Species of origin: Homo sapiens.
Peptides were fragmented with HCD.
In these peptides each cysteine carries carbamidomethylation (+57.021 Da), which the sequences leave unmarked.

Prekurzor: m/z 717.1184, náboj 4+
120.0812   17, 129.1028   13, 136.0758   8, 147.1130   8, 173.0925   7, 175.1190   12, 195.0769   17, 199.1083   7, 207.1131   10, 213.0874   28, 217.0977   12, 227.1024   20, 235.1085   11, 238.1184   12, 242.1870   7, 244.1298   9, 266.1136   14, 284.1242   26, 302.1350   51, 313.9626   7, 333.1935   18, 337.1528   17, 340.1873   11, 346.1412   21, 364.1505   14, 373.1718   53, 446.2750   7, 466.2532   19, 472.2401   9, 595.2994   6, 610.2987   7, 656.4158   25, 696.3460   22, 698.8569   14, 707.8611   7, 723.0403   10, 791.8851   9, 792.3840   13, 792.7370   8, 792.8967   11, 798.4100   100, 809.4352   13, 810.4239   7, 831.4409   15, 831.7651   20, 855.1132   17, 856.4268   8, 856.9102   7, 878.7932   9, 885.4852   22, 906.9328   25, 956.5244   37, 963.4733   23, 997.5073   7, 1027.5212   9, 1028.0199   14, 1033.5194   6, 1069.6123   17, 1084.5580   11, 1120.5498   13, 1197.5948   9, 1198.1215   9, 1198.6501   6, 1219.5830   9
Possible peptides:
- LGLGLGCLRLTEADYLSSHLTEGPHR, probable
Chemical formula: C124H201N37O39S
Calculated mass: 2864.4603 Da
Bonds covered: 11 of 25
Observed mass: 2864.444 Da
Order not fixed by the main ion series: L1-R9, T11-E12, A13-D14, Y15-L16, S18-H19, G23-H25
Annotation: y16^2+ = 906.9328; y17^2+ = 963.4733; y6 = 696.3460; y4 = 466.2532; y12^2+ = 698.8569; y10 = 1120.5498; y14^2+ iso1 = 792.3840; y7 = 809.4352; y1 = 175.1190; y14^2+ = 791.8851; y21-H2O^2+ = 1197.5948; imm. Y = 136.0758; y5 = 595.2994; y9 = 1033.5194